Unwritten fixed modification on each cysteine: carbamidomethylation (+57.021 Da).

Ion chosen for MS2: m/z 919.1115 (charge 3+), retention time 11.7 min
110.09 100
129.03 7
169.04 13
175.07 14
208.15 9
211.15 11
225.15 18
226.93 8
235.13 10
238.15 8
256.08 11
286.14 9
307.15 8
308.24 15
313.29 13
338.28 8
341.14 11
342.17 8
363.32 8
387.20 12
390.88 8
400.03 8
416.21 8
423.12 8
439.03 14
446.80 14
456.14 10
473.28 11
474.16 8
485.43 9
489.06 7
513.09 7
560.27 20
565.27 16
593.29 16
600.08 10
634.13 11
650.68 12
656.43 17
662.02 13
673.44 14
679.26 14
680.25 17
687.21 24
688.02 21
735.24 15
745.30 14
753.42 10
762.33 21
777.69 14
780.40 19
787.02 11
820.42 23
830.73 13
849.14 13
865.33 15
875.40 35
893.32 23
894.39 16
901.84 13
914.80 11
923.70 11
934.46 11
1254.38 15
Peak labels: y1 = 175.07 | y3 = 416.21 | y4 = 473.28 | y5 = 560.27 | y6 = 673.44 | y7 = 820.42 | y8 = 934.46 | y16²⁺ = 875.40 | y17²⁺ = 923.70 | y2-NH3 = 286.14 | y6-NH3 = 656.43 | b2-NH3 = 169.04 | b3-NH3 = 256.08 | b7-NH3 = 679.26 | b9-NH3 = 893.32 | y4-NH3 or b9²⁺ = 456.14 | H immonium = 110.09 | b9-NH3 isotope = 894.39
Best candidate: QGSDGNHTIPASSLHSMTNFISGLQR [90%]
Mods: none | Elemental formula: C115H183N37O40S | Explained intensity: 39% | Bond coverage: 9 of 25 | Neutral mass: 2754.313 Da

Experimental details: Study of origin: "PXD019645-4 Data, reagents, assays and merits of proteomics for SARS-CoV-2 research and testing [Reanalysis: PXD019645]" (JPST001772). Proteolysis was carried out with trypsin. The data come from Orbitrap Fusion Lumos. MS2 resolution: low (0.5 m/z tolerance).